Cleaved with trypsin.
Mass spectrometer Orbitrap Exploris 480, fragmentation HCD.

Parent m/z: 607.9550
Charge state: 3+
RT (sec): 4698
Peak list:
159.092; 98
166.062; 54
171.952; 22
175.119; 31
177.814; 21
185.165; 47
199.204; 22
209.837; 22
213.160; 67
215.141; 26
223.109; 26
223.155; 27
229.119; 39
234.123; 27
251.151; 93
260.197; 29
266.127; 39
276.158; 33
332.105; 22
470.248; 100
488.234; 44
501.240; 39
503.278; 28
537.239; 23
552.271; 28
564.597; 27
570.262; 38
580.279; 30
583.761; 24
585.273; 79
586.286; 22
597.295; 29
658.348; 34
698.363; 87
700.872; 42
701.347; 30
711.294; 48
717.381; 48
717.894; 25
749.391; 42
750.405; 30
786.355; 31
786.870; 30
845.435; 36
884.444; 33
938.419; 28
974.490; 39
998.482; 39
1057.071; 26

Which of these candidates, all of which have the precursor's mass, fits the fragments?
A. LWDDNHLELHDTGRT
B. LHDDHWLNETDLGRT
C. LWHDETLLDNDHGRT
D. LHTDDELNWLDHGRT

D, LHTDDELNWLDHGRT.

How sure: 99%
Marked peaks:
470.25 y4
585.27 y5 +D
698.36 y6 +L
884.44 y7 +W
998.48 y8 +N
786.36 y13(2+)
570.26 y14(3+) +H
251.15 b2 +LH
711.29 b6
938.42 b8 +LN
223.16 a2
159.09 Imm-W